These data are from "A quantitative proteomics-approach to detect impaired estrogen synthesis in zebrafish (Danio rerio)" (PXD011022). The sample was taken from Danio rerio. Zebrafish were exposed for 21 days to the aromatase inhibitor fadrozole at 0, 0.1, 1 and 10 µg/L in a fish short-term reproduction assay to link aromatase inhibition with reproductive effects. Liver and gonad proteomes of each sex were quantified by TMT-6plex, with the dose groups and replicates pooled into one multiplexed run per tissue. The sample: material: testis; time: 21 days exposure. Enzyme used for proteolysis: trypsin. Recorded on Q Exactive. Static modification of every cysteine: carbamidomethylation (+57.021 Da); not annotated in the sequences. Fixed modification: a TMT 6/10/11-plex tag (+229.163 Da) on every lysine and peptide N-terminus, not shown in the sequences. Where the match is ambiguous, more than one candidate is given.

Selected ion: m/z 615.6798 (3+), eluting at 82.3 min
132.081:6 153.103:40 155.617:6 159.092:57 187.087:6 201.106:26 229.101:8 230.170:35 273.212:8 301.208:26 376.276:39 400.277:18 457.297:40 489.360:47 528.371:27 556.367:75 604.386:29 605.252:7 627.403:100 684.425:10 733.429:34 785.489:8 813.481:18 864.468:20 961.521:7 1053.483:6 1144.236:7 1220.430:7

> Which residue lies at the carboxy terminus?
K (lysine).

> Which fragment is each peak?
* 376.28 = y1
* 489.36 = y2
* 604.39 = y3
* 733.43 = y4
* 864.47 = y5
* 961.52 = y6
* 301.21 = b1
* 400.28 = b2
* 457.30 = b3
* 556.37 = b4
* 627.40 = b5
* 813.48 = b6
* 273.21 = a1
* 528.37 = a4
* 785.49 = a6
* 201.11 = int(PM-CO)
* 229.10 = int(PM)
* 159.09 = W immonium
* 230.17 = cleaved tag

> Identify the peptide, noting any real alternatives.
AVGVAWAPMEDLK, probability 0.99

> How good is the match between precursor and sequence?
-5.2 ppm, based on a calculated m/z of 615.6830.

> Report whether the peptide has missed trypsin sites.
Zero missed sites.

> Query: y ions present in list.
y1, y2, y3, y4, y5 and y6.